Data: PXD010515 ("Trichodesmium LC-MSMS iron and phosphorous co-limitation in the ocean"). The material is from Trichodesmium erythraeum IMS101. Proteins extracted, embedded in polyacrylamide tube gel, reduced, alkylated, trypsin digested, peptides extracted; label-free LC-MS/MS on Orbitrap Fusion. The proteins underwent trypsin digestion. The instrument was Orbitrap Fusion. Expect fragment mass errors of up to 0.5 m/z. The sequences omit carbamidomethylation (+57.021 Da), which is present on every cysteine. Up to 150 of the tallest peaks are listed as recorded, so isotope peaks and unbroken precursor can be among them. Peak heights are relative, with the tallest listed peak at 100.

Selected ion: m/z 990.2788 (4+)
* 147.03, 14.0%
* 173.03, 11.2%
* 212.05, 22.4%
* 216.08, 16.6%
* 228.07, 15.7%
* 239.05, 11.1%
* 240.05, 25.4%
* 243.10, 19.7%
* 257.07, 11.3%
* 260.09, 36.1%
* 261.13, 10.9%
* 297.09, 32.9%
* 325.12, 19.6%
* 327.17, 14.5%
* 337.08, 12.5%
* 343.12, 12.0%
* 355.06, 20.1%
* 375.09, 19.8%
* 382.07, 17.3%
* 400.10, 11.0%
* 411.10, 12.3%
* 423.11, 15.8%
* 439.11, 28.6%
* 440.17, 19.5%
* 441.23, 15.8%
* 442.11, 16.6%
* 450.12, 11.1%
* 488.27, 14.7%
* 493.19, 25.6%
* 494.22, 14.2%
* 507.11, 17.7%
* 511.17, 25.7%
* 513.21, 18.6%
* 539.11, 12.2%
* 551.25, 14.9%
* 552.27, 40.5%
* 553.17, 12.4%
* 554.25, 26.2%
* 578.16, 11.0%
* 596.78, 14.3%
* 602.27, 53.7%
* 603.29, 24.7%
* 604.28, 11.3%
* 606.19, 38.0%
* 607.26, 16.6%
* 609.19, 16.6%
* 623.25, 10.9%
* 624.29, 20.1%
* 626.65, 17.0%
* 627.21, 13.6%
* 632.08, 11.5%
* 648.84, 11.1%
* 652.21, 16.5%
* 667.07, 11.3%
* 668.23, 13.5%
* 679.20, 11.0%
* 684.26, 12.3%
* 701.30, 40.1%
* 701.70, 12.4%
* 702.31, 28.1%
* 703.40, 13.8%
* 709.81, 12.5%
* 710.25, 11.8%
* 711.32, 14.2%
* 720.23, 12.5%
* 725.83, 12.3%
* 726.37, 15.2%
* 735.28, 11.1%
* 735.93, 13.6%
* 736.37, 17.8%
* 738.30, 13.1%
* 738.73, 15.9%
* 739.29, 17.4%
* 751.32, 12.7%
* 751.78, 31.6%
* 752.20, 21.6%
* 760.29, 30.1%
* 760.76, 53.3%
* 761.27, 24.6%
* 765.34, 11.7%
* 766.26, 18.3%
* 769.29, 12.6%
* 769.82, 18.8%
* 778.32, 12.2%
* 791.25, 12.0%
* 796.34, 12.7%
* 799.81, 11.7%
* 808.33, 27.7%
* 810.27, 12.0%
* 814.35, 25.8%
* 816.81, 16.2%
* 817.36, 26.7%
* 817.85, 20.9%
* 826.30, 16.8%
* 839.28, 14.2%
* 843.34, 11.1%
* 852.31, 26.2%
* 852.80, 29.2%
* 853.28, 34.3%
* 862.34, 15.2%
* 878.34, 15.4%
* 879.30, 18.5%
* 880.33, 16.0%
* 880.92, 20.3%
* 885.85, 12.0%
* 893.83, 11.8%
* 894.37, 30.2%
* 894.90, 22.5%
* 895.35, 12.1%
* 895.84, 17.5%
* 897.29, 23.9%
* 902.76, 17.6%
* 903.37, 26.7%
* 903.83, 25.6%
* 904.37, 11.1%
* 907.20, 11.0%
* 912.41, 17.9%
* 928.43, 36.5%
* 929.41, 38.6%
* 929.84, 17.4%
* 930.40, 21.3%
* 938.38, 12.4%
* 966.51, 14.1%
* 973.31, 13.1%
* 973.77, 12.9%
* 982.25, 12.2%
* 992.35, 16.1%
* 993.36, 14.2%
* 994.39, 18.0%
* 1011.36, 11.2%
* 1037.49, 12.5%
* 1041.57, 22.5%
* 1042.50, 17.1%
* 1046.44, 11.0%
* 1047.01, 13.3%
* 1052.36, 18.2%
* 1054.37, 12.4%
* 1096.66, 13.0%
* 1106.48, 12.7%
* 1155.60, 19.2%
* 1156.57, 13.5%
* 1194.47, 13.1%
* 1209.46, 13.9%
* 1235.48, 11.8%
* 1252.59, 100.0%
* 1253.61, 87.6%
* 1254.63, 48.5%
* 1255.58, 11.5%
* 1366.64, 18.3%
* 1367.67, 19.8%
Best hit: QQGLTLLTESHNNTLATASQILEQNPNINIVNLDIK, 90%
Mods: none
Monoisotopic mass: 3957.0807 Da
Bond coverage: 14 of 35
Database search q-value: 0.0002
Taxon: Trichodesmium erythraeum
Measured neutral mass: 3957.086 Da
Order taken from the database: G3-T14, L15-Q24
Fragment ions:
y(11) 1252.59
y(11) isotope 1253.61
y(5) 602.27
y(6) 701.30
y(8) 928.43
y(2) 260.09
y(7) 814.35
b(5)-NH3 511.17
y(5) isotope 603.29
y(9) 1041.57
y(3) 375.09
y(2)-NH3 243.10
y(10) 1155.60
y(12) 1366.64
b(7)-H2O 736.37
y(9) isotope 1042.50
y(4) 488.27
y(1) 147.03
y(10) isotope 1156.57
b(14) 2+ 769.29
y(6)-NH3 or y(12) 2+ 684.26
b(2) 257.07
b(2)-H2O 239.05
b(6)-H2O 623.25